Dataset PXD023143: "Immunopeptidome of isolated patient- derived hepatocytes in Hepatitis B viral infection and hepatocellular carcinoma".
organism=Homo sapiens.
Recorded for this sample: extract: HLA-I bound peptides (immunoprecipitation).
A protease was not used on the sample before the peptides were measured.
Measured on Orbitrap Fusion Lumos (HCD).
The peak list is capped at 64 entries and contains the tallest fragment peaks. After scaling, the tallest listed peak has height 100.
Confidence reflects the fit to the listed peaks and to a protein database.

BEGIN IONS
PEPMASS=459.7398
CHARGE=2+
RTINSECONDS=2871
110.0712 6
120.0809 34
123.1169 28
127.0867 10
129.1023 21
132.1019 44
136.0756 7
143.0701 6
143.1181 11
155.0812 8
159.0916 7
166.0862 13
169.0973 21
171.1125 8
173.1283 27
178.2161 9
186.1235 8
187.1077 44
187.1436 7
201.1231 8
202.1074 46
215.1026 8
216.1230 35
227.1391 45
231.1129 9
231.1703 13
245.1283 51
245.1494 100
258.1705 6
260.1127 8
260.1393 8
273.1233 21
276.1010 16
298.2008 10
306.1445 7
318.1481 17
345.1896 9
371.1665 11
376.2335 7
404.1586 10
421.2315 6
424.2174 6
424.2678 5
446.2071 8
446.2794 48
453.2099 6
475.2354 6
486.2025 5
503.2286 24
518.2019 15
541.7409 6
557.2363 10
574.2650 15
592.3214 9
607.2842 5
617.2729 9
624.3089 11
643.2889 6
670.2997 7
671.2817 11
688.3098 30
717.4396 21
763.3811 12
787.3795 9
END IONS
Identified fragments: y1 +L 132.1019 | y2 +V 231.1703 | b2 +AV 171.1125 | b3 +M[+15.9949] 318.1481 | b4 +Q 446.2071 | b5 +G 503.2286 | b6 +A 574.2650 | b7 +N 688.3098 | b8 +V 787.3795 | b5-NH3 486.2025 | b6-NH3 557.2363 | b7-CH4SO 624.3089 | b7-H2O 670.2997 | b7-NH3 671.2817 | a2 143.1181 | a5 475.2354 | internal-QGAN 371.1665 | internal-M[+15.9949]QGA 404.1586
Peptide: AVM[+15.9949]QGANVL (99%)
Mods: oxidation on M3 | Formula: C38H67N11O13S | Precursor error: +1.1 ppm | Matched intensity: 24% | Neutral mass: 917.465 Da | Order not shown by the fragments: A1-V2